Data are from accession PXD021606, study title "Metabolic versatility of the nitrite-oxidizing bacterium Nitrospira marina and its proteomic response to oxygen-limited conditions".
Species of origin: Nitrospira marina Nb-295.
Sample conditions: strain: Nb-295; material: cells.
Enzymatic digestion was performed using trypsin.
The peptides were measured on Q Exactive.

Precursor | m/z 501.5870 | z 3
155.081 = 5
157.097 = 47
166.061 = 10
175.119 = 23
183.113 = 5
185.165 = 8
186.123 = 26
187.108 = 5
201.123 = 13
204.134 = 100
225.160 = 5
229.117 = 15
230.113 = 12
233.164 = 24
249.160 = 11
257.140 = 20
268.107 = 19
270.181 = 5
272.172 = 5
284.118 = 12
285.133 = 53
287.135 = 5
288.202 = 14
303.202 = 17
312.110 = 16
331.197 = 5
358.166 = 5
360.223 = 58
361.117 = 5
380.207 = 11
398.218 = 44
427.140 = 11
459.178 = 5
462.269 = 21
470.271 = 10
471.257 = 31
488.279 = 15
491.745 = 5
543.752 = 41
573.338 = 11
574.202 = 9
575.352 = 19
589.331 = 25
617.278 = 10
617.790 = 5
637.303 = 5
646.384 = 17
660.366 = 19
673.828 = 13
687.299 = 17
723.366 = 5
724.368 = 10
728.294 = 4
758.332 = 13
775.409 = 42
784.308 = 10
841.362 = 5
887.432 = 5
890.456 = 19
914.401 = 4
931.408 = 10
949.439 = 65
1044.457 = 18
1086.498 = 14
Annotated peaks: y(2) = 204.134, y(3) = 303.202, y(4) = 360.223, y(5) = 488.279, y(6) = 589.331, y(7) = 660.366, y(9) = 949.439, y(10) = 1086.498, y(10)²⁺ = 543.752, y(12)²⁺ = 673.828, y(13)²⁺ = 723.366, b(2) = 157.097, b(3) = 270.181, y(2)-H2O = 186.123, y(2)-NH3 = 187.108, y(5)-NH3 = 471.257, int(TQ) = 230.113, int(FH-CO) = 257.140, int(HC[Propionamide]-CO) = 284.118, int(FH) = 285.133, int(TQG) = 287.135, int(HC[Propionamide]) = 312.110, int(C[Propionamide]DA) = 361.117, int(LFH) = 398.218, int(HC[Propionamide]D) = 427.140, int(FHC[Propionamide]) = 459.178, int(FHC[Propionamide]D) = 574.202
Top hit: GVLFHC[Propionamide]DATQGVGK
Assignment confidence: 75%
Other candidates: none found